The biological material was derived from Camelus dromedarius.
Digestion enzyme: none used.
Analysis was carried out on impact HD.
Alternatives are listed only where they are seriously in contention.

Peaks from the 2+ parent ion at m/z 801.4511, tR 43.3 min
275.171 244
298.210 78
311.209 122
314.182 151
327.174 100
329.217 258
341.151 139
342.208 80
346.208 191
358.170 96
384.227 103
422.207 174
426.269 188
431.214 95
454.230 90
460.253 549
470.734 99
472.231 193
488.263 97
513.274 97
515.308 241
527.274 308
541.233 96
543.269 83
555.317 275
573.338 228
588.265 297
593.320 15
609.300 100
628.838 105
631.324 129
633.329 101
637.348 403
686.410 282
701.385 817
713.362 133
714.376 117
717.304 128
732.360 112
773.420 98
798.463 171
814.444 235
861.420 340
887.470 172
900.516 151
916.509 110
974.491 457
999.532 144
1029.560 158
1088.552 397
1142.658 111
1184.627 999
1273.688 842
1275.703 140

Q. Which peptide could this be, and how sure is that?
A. SLKPEFVDIINAKQ
P(correct): 0.99

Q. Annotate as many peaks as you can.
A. 275.171 -> y2; 311.209 -> b3-H2O; 314.182 -> int NAK; 329.217 -> b3; 342.208 -> int DII; 346.208 -> y3; 426.269 -> b4; 460.253 -> y4; 515.308 -> y9-H2O²⁺; 555.317 -> b5; 573.338 -> y5; 588.265 -> int PEFVD; 628.838 -> b11²⁺; 637.348 -> y11²⁺; 686.410 -> y6; 701.385 -> y12²⁺; 900.516 -> y8; 1029.560 -> b9; 1142.658 -> b10; 1273.688 -> y11

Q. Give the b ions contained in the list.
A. b3, b4, b5, b9, b10 and b11.

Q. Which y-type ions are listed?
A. y2, y3, y4, y5, y6, y8, y11 and y12.

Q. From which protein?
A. Triosephosphate isomerase (Cadr_000029358, A0A5N4C6L9), residues 273 to 286.